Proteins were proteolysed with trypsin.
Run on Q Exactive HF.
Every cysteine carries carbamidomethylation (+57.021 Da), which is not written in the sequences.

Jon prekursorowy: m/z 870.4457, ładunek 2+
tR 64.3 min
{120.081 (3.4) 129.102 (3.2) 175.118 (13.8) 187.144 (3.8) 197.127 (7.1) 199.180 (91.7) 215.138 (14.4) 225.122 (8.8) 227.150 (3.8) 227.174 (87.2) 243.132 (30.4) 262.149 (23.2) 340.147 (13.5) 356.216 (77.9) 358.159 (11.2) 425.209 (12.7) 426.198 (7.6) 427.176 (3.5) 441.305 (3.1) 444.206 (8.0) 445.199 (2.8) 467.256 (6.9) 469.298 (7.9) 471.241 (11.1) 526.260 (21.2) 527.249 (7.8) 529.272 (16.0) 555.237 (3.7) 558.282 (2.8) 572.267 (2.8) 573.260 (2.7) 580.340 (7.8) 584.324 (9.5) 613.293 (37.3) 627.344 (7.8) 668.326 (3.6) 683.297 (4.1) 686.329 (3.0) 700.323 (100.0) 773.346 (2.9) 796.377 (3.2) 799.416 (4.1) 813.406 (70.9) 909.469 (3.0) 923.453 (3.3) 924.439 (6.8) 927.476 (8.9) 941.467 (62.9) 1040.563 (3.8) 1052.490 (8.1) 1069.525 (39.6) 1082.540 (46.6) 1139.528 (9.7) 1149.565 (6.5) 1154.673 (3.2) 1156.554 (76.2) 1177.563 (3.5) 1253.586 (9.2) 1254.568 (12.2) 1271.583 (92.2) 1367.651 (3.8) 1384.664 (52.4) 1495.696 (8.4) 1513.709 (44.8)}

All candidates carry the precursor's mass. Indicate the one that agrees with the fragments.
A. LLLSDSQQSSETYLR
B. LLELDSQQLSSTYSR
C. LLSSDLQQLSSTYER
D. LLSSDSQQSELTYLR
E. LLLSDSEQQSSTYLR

B, LLELDSQQLSSTYSR. Ion types: b and y; matched: 3 for A, 21 for B, 3 for C, 3 for D and 3 for E.

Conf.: secure
Ion assignments: 175.12 y1, 262.15 y2, 425.21 y3, 526.26 y4, 613.29 y5, 700.32 y6, 813.41 y7, 941.47 y8, 471.24 y8^2+, 1069.53 y9, 1156.55 y10, 1271.58 y11, 1384.66 y12, 1513.71 y13, 227.17 b2, 356.22 b3, 469.30 b4, 584.32 b5, 799.42 b7, 927.48 b8, 1040.56 b9, 683.30 y6-17, 796.38 y7-17, 923.45 y8-18, 924.44 y8-17, 1052.49 y9-17, 1139.53 y10-17, 1254.57 y11-17, 1367.65 y12-17, 1495.70 y13-18, 909.47 b8-18, 199.18 a2, 441.31 a4, 215.14 internal-LE-28, 225.12 internal-LE-18, 243.13 internal-LE, 340.15 internal-ELD-18, 358.16 internal-ELD, 444.21 internal-LDSQ